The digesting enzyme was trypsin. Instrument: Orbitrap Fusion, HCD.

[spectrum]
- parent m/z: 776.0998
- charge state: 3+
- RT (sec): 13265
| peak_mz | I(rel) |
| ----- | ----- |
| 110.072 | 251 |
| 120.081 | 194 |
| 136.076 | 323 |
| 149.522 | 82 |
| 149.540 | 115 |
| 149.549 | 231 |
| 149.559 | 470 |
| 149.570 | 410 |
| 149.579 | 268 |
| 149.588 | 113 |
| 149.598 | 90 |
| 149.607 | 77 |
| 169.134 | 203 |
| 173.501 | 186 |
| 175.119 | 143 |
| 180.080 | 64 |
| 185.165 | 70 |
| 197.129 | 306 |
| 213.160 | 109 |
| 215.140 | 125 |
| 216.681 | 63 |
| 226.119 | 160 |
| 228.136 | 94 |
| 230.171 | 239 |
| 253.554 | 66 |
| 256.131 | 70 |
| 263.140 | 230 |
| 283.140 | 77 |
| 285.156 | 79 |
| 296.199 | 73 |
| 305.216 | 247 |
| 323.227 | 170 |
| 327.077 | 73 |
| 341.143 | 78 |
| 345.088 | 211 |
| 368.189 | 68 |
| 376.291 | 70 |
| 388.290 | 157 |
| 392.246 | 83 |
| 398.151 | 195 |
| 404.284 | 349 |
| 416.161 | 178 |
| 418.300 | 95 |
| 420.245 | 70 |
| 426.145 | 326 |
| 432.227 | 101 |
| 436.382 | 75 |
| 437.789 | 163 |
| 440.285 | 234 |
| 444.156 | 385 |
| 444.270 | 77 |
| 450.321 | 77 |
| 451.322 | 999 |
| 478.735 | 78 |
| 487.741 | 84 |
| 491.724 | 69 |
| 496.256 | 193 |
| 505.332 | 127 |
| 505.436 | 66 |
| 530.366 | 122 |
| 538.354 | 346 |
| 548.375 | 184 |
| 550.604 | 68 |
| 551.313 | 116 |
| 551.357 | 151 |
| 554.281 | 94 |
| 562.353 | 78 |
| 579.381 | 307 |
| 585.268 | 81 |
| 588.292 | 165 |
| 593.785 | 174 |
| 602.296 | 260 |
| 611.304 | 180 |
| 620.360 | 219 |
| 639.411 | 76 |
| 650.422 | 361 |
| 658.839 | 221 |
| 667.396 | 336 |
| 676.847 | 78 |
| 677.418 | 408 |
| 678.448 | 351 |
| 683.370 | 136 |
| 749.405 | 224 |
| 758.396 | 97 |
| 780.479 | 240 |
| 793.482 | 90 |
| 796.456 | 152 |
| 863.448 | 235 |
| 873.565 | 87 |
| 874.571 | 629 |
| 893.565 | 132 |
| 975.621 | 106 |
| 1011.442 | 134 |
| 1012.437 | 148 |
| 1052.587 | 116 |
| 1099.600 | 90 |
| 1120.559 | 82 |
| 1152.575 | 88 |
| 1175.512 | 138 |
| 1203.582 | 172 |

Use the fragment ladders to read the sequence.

The precursor sits at m/z 776.0998 with charge 3+, so the neutral mass is 2325.278 Da.

We read the y series from the C-terminus, starting from water plus a proton (19.018):
y1 451.322: +432.304 = K(+304.21)
y2 538.354: +87.032 = S
y3 667.396: +129.042 = E
y4 780.479: +113.083 = L/I
y5 893.565: +113.086 = L/I
Last y -> MH+ (whole peptide): 1432.72 = unidentified residues

Here is the b series, read from the N-terminus and starting from a proton (1.007):
b1 392.246: +391.239 = S with the terminal +304.21
b2 505.332: +113.086 = L/I
b3 620.360: +115.028 = D
b4 749.405: +129.045 = E
b5 863.448: +114.043 = N

Across the two ladders, b 863.448 to the complement of y 893.565: 570.28 = unidentified residues

Together the steps give [TMTpro]-SLDEN<gap 570.28>LLESK[TMTpro], with each open stretch written as its mass. L is written for L/I.

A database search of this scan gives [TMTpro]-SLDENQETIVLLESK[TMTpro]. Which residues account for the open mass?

570.28: QETIV, 570.301 by calculation
The whole peptide comes to 2325.292 Da, against 2325.278 measured.

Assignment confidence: 0.90
Ion assignments: 305.216 -> intact tag, 392.246 -> b1, 451.322 -> y1, 505.332 -> b2, 538.354 -> y2, 620.360 -> b3, 667.396 -> y3, 749.405 -> b4, 780.479 -> y4, 863.448 -> b5, 893.565 -> y5, 1203.582 -> b8-18